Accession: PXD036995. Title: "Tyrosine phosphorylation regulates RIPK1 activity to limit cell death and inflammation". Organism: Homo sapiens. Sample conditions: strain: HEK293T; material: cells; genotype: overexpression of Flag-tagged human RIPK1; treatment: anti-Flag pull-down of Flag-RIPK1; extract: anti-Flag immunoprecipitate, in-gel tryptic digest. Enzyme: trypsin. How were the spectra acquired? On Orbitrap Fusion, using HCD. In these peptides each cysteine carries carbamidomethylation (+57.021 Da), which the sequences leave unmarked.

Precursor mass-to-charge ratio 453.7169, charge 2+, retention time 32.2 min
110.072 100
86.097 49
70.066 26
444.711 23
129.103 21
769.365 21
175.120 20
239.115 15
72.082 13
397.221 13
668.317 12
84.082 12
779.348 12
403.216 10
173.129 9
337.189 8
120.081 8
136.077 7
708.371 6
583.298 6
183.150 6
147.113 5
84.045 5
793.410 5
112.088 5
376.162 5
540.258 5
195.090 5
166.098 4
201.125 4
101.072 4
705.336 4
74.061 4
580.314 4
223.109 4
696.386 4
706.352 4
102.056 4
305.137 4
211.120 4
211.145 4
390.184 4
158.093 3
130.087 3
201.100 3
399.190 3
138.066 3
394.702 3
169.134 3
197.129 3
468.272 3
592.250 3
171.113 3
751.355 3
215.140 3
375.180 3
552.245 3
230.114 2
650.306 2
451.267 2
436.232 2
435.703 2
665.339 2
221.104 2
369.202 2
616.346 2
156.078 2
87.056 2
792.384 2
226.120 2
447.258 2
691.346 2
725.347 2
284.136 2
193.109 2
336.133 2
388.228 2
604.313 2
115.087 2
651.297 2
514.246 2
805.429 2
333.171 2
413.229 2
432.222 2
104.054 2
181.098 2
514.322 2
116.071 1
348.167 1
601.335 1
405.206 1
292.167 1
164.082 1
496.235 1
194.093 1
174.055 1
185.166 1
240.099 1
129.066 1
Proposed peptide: THQAFM[Oxidation]R - 60% or HTQAFM[Oxidation]R - 25% or other - 15%
Matched peaks (best match): a(1)+ = 74.061, immonium Q-NH3 = 84.045, immonium Q = 101.072, immonium M = 104.054, immonium H = 110.072, immonium R-NH3 = 112.088, immonium F = 120.081, y(1)-NH3+ = 158.093, y(1)+ = 175.120, a(2)+ = 211.120, b(2)-H2O+ = 221.104, b(2)+ = 239.115, b(5)-H2O++ = 284.136, prec-H2O++ = 444.711, y(4)+ = 540.258, y(5)-NH3+ = 651.297, y(5)+ = 668.317